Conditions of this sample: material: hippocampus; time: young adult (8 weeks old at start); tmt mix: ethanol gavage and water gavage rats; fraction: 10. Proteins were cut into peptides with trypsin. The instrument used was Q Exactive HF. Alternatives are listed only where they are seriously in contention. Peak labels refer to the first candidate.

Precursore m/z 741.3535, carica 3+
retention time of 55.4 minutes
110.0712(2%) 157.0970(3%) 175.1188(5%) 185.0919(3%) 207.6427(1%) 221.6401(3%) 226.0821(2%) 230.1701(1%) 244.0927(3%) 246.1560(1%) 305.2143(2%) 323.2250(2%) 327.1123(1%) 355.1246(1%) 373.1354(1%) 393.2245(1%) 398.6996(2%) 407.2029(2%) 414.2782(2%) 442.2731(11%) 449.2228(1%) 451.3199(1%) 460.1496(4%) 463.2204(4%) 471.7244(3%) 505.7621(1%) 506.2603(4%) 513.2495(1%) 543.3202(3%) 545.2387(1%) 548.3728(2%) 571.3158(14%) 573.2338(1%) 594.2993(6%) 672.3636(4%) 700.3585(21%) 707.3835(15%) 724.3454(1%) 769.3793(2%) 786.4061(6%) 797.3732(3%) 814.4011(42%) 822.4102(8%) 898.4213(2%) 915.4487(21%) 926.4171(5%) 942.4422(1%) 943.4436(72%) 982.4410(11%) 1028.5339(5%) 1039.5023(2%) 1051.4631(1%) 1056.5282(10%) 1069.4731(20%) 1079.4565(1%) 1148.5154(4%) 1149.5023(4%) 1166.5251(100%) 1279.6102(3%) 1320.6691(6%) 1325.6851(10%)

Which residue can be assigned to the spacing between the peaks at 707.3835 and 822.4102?
The gap equals 115.0267 and corresponds to aspartate (D), which has a residue mass of 115.0269.

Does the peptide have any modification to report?
Yes, as follows: a TMTpro tag on the N-terminus and carbamidomethylation on C9.

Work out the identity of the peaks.
y1 at 175.12, y2 at 246.16, y3 at 393.22, y5 at 594.30, y6 at 707.38, y7 at 822.41, y8 at 982.44, y9 at 1069.47, y10 at 1166.53, y11 at 1279.61, b1 at 442.27, b1^2 at 221.64, b2 at 571.32, b3 at 700.36, b4 at 814.40, b5 at 943.44, b6 at 1056.53, y9-H2O at 1051.46, y10-H2O at 1148.52, y10-NH3 at 1149.50, b4-NH3 at 797.37, b4-H2O^2 at 398.70, b5-NH3 at 926.42, b5-H2O^2 at 463.22, b6-NH3 at 1039.50, a1 at 414.28, a2 at 543.32, a3 at 672.36, a4 at 786.41, a5 at 915.45, a6 at 1028.53, int. PS-CO at 157.10, int. PS at 185.09, int. EN-H2O at 226.08, int. EN at 244.09, int. EEN-H2O at 355.12, int. EEN at 373.14, int. PSC[+57.0215]D at 460.15, int. PSC[+57.0215]DL at 573.23, imm. H at 110.07, intact tag at 305.21

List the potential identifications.
[+304.2071]-HEENEIPSC[+57.0215]DLSNFAR
Confidence: 99%

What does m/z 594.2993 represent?
m/z 594.2993 corresponds to y5, i.e. the last 5 residues (SNFAR), charge 1+.

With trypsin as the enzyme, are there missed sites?
Missed cleavages: none.